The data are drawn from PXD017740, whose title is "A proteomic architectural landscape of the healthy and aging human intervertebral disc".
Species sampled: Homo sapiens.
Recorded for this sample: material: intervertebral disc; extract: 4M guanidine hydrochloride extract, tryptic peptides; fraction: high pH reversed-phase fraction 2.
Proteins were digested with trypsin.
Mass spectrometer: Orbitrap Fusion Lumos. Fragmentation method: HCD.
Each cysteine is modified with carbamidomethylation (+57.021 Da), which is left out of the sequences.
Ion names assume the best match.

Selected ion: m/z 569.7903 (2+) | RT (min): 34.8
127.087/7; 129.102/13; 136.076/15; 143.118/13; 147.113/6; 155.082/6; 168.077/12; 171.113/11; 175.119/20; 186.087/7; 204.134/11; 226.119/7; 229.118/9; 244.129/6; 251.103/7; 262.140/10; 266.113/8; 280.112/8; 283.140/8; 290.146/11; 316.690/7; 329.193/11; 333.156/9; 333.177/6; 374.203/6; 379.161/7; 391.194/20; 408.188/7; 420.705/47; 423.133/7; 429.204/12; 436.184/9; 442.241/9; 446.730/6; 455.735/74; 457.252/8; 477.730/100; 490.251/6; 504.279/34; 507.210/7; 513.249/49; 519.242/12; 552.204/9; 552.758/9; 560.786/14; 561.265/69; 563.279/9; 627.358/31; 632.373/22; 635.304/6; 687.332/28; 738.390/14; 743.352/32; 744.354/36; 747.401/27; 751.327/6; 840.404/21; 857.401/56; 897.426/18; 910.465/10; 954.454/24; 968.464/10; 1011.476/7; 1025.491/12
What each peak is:
136.076 Y immonium
175.119 y1
229.118 b2
244.129 y4-NH3++
290.146 y2
316.690 y5++
374.203 y6++
391.194 y3
446.730 y7-H2O++
455.735 y7++
504.279 y4
507.210 b4
513.249 y8++
560.786 precursor-H2O++
632.373 y5
635.304 b5
747.401 y6
910.465 y7
1025.491 y8
Call: LN[Deamidated]YN[Deamidated]KLTDR (prob. 0.99)
Modifications: deamidation on N2 and deamidation on N4 | Chemical formula: C49H79N13O18 | Error: -0.5 ppm | Explained intensity: 32% | Backbone bonds with an ion: 8 of 8 | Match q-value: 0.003 | Protein's organism: Homo sapiens